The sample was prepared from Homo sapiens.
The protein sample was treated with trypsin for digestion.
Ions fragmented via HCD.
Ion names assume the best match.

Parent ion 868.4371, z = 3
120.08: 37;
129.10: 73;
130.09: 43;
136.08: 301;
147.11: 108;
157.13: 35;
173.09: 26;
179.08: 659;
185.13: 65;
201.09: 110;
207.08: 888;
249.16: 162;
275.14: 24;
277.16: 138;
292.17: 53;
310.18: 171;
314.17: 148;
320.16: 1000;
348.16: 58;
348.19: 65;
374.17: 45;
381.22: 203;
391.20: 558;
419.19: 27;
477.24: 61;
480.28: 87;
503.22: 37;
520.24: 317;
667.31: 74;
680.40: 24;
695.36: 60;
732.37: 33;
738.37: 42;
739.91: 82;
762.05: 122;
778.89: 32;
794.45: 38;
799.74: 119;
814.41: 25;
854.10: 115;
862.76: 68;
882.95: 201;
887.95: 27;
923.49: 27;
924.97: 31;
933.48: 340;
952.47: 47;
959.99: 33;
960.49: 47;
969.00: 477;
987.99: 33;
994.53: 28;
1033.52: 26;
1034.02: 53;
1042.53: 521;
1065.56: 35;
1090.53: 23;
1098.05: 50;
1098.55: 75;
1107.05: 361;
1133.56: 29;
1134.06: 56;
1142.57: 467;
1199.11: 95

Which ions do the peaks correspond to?
- y1, 147.11
- y2, 310.18
- y3, 381.22
- y4, 480.28
- y6, 680.40
- y7, 794.45
- y8, 923.49
- y9, 994.53
- y10, 1065.56
- y13²⁺, 739.91
- y16²⁺, 882.95
- y17²⁺, 933.48
- y18²⁺, 969.00
- y19²⁺, 1042.53
- y20²⁺, 1107.05
- y20³⁺, 738.37
- y21²⁺, 1142.57
- y21³⁺, 762.05
- y22²⁺, 1199.11
- y22³⁺, 799.74
- b1, 207.08
- b2, 320.16
- b3, 391.20
- b4, 520.24
- b5, 667.31
- y1-H2O, 129.10
- y1-NH3, 130.09
- y17-NH3²⁺, 924.97
- y18-H2O²⁺, 959.99
- y18-NH3²⁺, 960.49
- y19-H2O²⁺, 1033.52
- y19-NH3²⁺, 1034.02
- y20-H2O²⁺, 1098.05
- y20-NH3²⁺, 1098.55
- y21-H2O²⁺, 1133.56
- y21-NH3²⁺, 1134.06
- a1, 179.08
- a2, 292.17
- precursor-NH3³⁺, 862.76
- int LA-CO, 157.13
- int AT, 173.09
- int LA, 185.13
- int AE, 201.09
- int LAE, 314.17
- int AEF, 348.16
- int AEFA, 419.19
- F immonium, 120.08
- Y immonium, 136.08

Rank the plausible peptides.
(carb)-YLAEFATGNDRKEAAENSLVAYK
Estimated confidence: 0.99
Other candidates: nothing close